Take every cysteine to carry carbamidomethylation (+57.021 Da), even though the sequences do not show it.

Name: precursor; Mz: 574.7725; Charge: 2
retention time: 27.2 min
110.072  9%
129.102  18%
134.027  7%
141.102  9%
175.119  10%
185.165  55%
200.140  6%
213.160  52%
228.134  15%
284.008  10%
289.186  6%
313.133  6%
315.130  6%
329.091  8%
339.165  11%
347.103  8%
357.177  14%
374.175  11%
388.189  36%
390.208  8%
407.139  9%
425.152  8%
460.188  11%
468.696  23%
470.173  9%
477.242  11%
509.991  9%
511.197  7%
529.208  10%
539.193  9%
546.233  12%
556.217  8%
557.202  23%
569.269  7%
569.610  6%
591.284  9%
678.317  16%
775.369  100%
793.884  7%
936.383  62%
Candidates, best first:
- VLCPSNSSQR as its M+1 isotope: 70%
- VLCPSN[Deamidated]SSQR: 20%
The extra dalton could be deamidation or an isotope peak.
Taxon: Homo sapiens; Neutral mass: 1147.530 Da (M+1 peak)
Interpreted peaks, assuming the first: 175.119 -> y1, 185.165 -> a2, 213.160 -> b2, 388.189 -> y7++, 390.208 -> y3, 477.242 -> y4, 591.284 -> y5, 678.317 -> y6, 775.369 -> y7

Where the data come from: Organism(s): Homo sapiens. The enzyme used for digestion was trypsin. Fragmented using HCD.